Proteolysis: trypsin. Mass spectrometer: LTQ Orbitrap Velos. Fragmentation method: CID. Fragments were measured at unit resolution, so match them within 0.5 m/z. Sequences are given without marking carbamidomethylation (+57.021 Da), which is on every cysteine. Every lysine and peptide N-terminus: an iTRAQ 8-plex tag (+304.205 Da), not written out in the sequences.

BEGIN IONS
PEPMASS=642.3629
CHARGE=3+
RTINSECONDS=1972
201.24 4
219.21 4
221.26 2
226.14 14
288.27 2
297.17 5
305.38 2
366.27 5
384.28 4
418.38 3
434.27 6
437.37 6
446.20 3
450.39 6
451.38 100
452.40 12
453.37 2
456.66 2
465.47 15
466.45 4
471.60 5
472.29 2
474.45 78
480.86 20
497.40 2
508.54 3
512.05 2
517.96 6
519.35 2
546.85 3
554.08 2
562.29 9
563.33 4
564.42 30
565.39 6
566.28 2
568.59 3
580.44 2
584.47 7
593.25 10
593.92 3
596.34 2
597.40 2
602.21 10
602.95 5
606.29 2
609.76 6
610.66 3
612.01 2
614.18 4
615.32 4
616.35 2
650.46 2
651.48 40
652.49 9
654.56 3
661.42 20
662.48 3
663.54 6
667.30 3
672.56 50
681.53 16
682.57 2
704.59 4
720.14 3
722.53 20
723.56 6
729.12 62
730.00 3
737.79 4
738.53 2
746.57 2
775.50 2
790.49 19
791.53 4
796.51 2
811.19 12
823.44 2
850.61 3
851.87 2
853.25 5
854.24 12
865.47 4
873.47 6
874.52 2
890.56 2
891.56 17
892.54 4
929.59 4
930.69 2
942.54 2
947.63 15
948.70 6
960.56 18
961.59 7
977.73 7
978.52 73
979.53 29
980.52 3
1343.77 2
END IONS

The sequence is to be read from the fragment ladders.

The precursor, m/z 642.3629 with charge state 3+, has neutral mass 1924.067 Da.

y-ion ladder, read starting at the C-terminus, from H2O plus a proton (19.018):
y1 451.38: +432.36 = K(+304.21)
y2 564.42: +113.04 = L/I
y3 651.48: +87.06 = S
y4 722.53: +71.05 = A
y5 850.61: +128.08 = Q
y6 947.63: +97.02 = P
The whole peptide (MH+) lies 977.44 above the last y ion, matching a gap (residues unknown)

b-ion ladder, read starting at the N-terminus, from a single proton (1.007):
b1 434.27: +433.26 = E with the terminal +304.21
b2 562.29: +128.02 = Q
b3 661.42: +99.13 = V
b4 790.49: +129.07 = E
b5 891.56: +101.07 = T
b6 978.52: +86.96 = S

The match is EQVETSPQASLK (calculated mass 1924.073 Da). The masses do not tell L from I, so that choice is not read from the ladders.

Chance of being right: 0.99
Marked peaks:
226.14 → y1²⁺
434.27 → b1
451.38 → y1
452.40 → y1 M+1
465.47 → y6-H2O²⁺
474.45 → y6²⁺
480.86 → b6-H2O²⁺
517.96 → y7²⁺
562.29 → b2
563.33 → b2 M+1
564.42 → y2
565.39 → y2 M+1
568.59 → y8²⁺
593.25 → b8-H2O²⁺
602.21 → b8²⁺
651.48 → y3
652.49 → y3 M+1
661.42 → b3
662.48 → b3 M+1
672.56 → b10-H2O²⁺
681.53 → b10²⁺
704.59 → y4-H2O
722.53 → y4
723.56 → y4 M+1
729.12 → b11-H2O²⁺
790.49 → b4
791.53 → b4 M+1
850.61 → y5
873.47 → b5-H2O
891.56 → b5
892.54 → b5 M+1
929.59 → y6-H2O
930.69 → y6-H2O M+1
947.63 → y6
948.70 → y6 M+1
960.56 → b6-H2O
961.59 → b6-H2O M+1
978.52 → b6
979.53 → b6 M+1